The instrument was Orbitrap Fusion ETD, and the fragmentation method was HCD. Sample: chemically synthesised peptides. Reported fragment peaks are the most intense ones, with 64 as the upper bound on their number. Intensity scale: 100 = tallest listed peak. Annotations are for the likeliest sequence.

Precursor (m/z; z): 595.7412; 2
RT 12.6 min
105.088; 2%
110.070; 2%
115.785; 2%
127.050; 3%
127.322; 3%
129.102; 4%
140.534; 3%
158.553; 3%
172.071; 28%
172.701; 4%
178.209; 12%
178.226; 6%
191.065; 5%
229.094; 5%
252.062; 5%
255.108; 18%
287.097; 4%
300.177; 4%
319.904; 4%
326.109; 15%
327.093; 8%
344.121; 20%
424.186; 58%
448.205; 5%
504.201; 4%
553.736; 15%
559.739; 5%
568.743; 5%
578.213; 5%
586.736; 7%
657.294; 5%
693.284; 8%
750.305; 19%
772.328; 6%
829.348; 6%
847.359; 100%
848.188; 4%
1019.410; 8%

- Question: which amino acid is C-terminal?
  It is glycine (G).

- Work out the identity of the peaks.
  b2 (172.07), y2 (191.07), b3 (229.09), int NGD (287.10), b4-18 (326.11), b4-17 (327.09), b4 (344.12), y9^2 (424.19), y4 (448.21), precursor-18^2 (586.74), y7 (693.28), y8 (750.31), y9-18 (829.35), y9 (847.36), y11 (1019.41)

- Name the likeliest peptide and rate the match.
  GNGDPGGGMEKDG
Match confidence: 0.99

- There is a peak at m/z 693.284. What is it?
  The ion y7 accounts for m/z 693.284: the last 7 residues (GGMEKDG), charge 1+.

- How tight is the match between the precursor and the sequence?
  The mass error is +0.7 ppm, as the calculated m/z is 595.7408.

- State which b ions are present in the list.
  b2, b3 and b4.